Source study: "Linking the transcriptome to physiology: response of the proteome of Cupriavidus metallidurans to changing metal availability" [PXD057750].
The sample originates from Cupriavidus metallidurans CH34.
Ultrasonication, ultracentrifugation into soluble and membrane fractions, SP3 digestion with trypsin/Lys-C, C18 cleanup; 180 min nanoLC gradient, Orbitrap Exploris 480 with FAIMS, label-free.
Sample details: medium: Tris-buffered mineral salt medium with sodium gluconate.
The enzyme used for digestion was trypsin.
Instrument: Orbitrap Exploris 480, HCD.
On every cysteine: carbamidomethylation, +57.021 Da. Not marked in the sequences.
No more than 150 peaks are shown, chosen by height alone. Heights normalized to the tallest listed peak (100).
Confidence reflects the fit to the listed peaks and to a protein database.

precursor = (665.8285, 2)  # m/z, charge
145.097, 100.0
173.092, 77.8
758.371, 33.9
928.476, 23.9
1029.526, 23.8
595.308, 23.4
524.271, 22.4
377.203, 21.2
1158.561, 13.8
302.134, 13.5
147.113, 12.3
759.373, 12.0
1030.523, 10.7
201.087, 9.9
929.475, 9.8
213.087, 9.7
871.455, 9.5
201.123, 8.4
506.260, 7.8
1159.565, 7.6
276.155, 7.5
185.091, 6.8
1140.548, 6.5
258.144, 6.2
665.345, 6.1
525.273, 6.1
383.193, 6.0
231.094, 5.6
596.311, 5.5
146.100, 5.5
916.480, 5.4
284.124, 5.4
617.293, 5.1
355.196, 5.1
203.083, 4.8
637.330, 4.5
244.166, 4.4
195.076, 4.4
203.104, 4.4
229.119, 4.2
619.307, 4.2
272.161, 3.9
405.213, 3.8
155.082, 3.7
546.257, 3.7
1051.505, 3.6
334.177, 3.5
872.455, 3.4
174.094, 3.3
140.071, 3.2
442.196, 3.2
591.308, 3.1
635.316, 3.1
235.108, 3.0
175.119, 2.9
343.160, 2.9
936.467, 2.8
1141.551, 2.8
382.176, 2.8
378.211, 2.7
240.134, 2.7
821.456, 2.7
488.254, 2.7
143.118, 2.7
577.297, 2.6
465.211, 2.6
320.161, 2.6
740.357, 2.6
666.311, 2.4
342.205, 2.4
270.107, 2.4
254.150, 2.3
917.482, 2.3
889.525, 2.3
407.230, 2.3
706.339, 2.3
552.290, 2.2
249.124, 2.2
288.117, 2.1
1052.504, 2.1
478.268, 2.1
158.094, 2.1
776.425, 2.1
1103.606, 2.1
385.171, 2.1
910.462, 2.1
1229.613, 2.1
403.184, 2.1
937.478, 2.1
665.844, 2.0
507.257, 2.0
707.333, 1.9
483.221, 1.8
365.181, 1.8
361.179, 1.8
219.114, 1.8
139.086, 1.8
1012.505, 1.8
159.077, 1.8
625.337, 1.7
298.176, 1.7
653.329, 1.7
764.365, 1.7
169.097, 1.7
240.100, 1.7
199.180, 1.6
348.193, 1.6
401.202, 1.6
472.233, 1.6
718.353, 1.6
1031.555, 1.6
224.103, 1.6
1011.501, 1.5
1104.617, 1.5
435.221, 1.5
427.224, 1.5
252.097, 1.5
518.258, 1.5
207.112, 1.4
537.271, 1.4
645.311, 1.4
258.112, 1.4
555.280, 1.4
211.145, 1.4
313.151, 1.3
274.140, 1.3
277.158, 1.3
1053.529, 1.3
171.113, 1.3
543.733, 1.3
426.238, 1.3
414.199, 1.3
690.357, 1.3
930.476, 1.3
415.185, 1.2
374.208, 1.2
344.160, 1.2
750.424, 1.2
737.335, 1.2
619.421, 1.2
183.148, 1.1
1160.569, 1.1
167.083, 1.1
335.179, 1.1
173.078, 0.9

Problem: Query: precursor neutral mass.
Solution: The m/z less the proton mass (1.00728), all multiplied by 2, is 1329.642 Da.

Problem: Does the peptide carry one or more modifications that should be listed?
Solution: No reportable modification.

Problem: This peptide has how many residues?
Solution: Number of residues: 12.

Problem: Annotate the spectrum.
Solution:
147.11,y(1)
276.16,y(2)
377.20,y(3)
524.27,y(4)
595.31,y(5)
758.37,y(6)
871.46,y(7)
928.48,y(8)
1029.53,y(9)
1158.56,y(10)
1229.61,y(11)
173.09,b(2)
302.13,b(3)
403.18,b(4)
258.14,y(2)-H2O
506.26,y(4)-H2O
577.30,y(5)-H2O
740.36,y(6)-H2O
427.22,y(7)-H2O²⁺
910.46,y(8)-H2O
1012.51,y(9)-NH3
1140.55,y(10)-H2O
155.08,b(2)-H2O
284.12,b(3)-H2O
385.17,b(4)-H2O
442.20,b(5)-H2O
555.28,b(6)-H2O
145.10,a(2)
274.14,a(3)
143.12,GL-CO internal
159.08,TG internal
171.11,GL internal
201.09,AE internal
207.11,YA-CO internal
219.11,AF internal
235.11,YA internal
249.12,FT internal
254.15,TGL-H2O internal
270.11,ETG-H2O internal
272.16,TGL internal
288.12,ETG internal
320.16,AFT internal
334.18,GLY internal
348.19,LYA internal
382.18,YAF internal
401.20,ETGL internal
405.21,GLYA internal
435.22,TGLY internal
483.22,YAFT internal
146.10,a(2) isotope
174.09,b(2) isotope
277.16,y(2) isotope
335.18,GLY internal isotope
525.27,y(4) isotope
596.31,y(5) isotope
759.37,y(6) isotope
872.46,y(7) isotope
929.48,y(8) isotope
930.48,y(8) 2nd isotope
1030.52,y(9) isotope
1141.55,y(10)-H2O isotope
1159.57,y(10) isotope
1160.57,y(10) 2nd isotope

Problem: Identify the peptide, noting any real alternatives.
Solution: {"TAETGLYAFTEK": 0.99}

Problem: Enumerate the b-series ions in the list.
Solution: b2, b3 and b4.